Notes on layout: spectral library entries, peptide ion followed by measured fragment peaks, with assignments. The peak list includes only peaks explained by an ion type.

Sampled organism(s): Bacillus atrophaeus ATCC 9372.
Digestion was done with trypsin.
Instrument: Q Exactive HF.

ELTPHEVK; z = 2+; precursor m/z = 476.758
<pre>
- mz:70.065 intensity:23 assignment:imm. P
- mz:74.061 intensity:79 assignment:imm. T
- mz:84.081 intensity:64 assignment:imm. K-NH3
- mz:86.097 intensity:68 assignment:imm. L/I
- mz:102.055 intensity:16 assignment:a1
- mz:129.102 intensity:70 assignment:y1-H2O
- mz:130.086 intensity:32 assignment:y1-NH3
- mz:147.112 intensity:63 assignment:y1
- mz:215.139 intensity:100 assignment:a2
- mz:235.117 intensity:25 assignment:internal-PH
- mz:243.133 intensity:40 assignment:b2
- mz:246.181 intensity:22 assignment:y2
- mz:267.107 intensity:19 assignment:internal-HE
- mz:305.170 intensity:64 assignment:y5++
- mz:326.168 intensity:30 assignment:b3-H2O
- mz:463.227 intensity:25 assignment:internal-PHEV
- mz:467.750 intensity:33 assignment:p-H2O++
- mz:512.282 intensity:41 assignment:y4
- mz:609.333 intensity:75 assignment:y5
</pre>
Certainty: 99%